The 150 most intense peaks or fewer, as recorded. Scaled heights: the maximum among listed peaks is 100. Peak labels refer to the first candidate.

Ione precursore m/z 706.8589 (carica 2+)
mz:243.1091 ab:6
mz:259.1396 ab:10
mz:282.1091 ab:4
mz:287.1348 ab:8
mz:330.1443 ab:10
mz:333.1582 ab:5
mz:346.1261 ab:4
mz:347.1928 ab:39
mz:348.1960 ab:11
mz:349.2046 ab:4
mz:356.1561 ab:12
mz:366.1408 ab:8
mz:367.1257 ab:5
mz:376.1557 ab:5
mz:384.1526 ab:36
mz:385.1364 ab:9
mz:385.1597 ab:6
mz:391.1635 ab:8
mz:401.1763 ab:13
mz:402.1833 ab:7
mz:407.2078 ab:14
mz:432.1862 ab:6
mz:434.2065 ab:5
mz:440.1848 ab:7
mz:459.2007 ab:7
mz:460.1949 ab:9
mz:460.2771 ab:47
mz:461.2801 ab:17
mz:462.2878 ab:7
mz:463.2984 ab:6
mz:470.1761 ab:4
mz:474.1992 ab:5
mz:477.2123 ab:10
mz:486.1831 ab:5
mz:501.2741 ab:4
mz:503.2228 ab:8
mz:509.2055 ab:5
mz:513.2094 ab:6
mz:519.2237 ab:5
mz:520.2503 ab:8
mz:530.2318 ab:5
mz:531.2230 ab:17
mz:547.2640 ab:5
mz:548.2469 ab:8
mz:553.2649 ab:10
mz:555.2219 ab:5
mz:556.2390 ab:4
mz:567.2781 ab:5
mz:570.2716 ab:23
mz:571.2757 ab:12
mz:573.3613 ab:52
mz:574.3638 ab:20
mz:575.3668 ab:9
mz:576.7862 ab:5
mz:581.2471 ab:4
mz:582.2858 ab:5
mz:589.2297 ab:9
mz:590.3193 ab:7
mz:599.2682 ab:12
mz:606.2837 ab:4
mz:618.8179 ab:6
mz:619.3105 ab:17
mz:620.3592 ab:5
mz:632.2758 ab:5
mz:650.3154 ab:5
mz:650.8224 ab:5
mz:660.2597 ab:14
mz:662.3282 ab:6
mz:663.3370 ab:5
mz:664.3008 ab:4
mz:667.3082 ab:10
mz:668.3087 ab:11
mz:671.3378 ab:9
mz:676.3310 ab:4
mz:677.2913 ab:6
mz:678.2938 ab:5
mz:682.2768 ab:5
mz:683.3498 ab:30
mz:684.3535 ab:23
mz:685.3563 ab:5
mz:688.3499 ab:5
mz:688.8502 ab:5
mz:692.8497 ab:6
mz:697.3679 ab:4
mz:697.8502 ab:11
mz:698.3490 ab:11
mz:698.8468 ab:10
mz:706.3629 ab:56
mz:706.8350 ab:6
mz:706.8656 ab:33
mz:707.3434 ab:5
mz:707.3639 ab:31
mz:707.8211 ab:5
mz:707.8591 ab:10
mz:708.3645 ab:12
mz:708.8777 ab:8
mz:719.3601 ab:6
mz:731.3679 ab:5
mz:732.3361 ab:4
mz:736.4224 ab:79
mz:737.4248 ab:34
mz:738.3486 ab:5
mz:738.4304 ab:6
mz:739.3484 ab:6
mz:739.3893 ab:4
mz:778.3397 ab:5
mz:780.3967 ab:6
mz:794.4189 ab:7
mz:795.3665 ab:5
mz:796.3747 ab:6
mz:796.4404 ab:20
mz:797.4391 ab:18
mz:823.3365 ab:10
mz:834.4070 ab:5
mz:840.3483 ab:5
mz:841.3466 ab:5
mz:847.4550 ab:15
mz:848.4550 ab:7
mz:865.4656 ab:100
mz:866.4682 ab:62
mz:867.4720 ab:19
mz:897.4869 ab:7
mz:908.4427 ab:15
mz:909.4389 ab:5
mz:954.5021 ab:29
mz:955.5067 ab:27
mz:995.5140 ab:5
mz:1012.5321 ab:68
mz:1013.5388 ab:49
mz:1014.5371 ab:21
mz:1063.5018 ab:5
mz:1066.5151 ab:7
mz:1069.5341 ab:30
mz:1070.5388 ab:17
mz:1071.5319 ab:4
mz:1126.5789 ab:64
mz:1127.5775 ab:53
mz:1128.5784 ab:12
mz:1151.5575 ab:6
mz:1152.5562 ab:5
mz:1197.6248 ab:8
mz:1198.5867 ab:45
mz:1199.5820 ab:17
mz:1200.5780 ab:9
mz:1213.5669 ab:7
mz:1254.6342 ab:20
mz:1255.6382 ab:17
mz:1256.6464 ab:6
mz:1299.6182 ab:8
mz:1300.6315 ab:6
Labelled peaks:
407.21 y3 +TMR
570.27 y4 +Y
683.35 y5 +L
796.44 y6 +L
897.49 y7 +T
954.50 y8 +G
1069.53 y9 +D
1198.59 y10 +E
1299.62 y11 +T
650.32 y11++
459.20 b4
599.27 b6-H2O
697.85 precursor-H2O++
698.35 precursor-NH3++
571.28 y4 isotope
650.82 y11++ isotope
684.35 y5 isotope
685.36 y5 2nd isotope
698.85 precursor-NH3++ isotope
797.44 y6 isotope
955.51 y8 isotope
1070.54 y9 isotope
1199.58 y10 isotope
1200.58 y10 2nd isotope
1300.63 y11 isotope
Likeliest peptide: ITEDGTLLYTMR
Certainty: confident, 99%
Not ruled out: none found
Elemental formula: C61H101N15O21S; Monoisotopic mass: 1411.7017 Da; Bonds covered: 9 of 11; Protein match: Gamma-aminobutyric acid receptor subunit alpha-1 (GABRA1, P14867); Location: 148-159; Measured neutral mass: 1411.703 Da; Residues the ladder does not order: T10-R12

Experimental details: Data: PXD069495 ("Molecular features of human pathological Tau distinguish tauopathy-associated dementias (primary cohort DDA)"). Species of origin: Homo sapiens. Sample details: material: cerebral cortex; clinical group: chronic traumatic encephalopathy; extract: sarkosyl-insoluble fraction. Digestion protease: trypsin. Source instrument: timsTOF Pro.